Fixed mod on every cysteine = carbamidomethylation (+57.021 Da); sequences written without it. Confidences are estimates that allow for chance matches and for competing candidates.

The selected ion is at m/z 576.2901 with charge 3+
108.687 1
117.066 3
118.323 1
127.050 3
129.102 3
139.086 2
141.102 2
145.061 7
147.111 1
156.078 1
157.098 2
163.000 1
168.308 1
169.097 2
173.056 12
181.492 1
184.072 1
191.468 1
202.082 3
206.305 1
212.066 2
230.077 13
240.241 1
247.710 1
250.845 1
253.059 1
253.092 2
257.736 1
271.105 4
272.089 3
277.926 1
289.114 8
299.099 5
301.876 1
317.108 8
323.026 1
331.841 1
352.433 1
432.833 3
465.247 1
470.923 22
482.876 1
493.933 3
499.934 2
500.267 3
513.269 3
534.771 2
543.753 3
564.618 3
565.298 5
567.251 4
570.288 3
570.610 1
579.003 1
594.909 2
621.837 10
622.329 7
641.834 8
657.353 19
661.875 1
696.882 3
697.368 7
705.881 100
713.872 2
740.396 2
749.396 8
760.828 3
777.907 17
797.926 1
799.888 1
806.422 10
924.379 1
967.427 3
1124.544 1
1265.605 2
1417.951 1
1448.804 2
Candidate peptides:
- N[Deamidated]GGSPALNNNPRRSGSK [99%]
Mods: deamidation on N1
Molecular formula: C68H115N27O26
Theoretical neutral mass: 1725.8507 Da
Backbone bonds with an ion: 8 of 16
Taxon: Homo sapiens
Neutral mass: 1725.848 Da
Order not shown by the fragments: N8-S16
Annotated peaks:
705.881	y13^2
657.353	y12^2
777.907	y15^2
230.077	b3
173.056	b2
621.837	y11^2
806.422	y16^2
317.108	b4
289.114	a4
749.396	y14^2
145.061	a2
697.368	y13-NH3^2
299.099	b4-H2O
565.298	y10^2
570.288	precursor-H2O^3
202.082	a3
500.267	y14^3 M+1
129.102	y1-H2O
696.882	y13-H2O^2
212.066	b3-H2O
499.934	y14^3
141.102	internal-PA-CO
169.097	internal-PA
740.396	y14-H2O^2
570.610	precursor-NH3^3
147.111	y1

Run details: Source species: Homo sapiens. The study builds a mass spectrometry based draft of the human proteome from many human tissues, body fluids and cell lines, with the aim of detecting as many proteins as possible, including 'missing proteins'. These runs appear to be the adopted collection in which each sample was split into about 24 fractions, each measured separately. The protease used was trypsin. Peptide fragmentation: HCD.